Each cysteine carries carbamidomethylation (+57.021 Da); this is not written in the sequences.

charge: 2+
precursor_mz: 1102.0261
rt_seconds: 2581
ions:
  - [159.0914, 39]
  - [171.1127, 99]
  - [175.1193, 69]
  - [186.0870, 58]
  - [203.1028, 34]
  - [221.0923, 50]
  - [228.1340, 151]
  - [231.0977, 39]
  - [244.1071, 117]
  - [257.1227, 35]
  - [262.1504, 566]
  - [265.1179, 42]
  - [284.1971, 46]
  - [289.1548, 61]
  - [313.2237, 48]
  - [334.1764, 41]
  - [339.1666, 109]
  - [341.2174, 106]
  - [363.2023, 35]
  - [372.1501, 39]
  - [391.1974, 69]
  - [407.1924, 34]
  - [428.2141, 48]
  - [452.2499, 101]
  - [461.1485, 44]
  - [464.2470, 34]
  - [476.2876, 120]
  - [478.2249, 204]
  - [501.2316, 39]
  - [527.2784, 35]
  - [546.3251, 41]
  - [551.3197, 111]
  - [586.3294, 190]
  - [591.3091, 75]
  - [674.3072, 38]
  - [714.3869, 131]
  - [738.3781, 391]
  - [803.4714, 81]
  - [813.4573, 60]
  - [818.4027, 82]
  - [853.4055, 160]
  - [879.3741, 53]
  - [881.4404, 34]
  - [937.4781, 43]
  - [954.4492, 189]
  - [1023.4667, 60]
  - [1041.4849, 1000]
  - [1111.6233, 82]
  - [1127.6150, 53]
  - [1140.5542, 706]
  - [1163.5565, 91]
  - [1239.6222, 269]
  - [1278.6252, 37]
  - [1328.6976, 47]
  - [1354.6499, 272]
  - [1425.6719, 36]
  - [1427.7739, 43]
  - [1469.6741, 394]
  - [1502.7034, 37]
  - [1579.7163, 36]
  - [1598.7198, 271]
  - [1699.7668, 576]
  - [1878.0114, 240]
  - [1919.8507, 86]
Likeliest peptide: GILGYTEDDVVSTDFITDSR
Probability correct: 0.99
PTMs: none; Error: +2.2 ppm; Explained intensity: 68%; Precursor neutral mass: 2202.038 Da
Explained peaks: y9 1041.4849, y10 1140.5542, y15 1699.7668, y2 262.1504, y13 1469.6741, y6 738.3781, y12 1354.6499, y14 1598.7198, y11 1239.6222, y4 478.2249, y8 954.4492, y7 853.4055, b4 341.2174, b2 171.1127, y17 1919.8507, y5 591.3091, y1 175.1193, y9-18 1023.4667, int(GY) 221.0923, a4 313.2237, b3 284.1971, int(TEDD) 461.1485, int(YT) 265.1179, int(LGY) 334.1764, int(TE) 231.0977, int(TE-28) 203.1028

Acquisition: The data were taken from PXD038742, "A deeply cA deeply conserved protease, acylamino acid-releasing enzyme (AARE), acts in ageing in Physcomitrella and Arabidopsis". Protonema extracts; anti-GFP (GFP-Trap) immunoprecipitation of Citrine-tagged AARE; SDS-PAGE band excision or on-bead trypsin digestion, C18 StageTips; nanoLC-MS/MS on Orbitrap Q Exactive Plus; Mascot and MaxQuant label-free quantification. Sample conditions: organism: Physcomitrella patens. The proteins were cleaved with trypsin.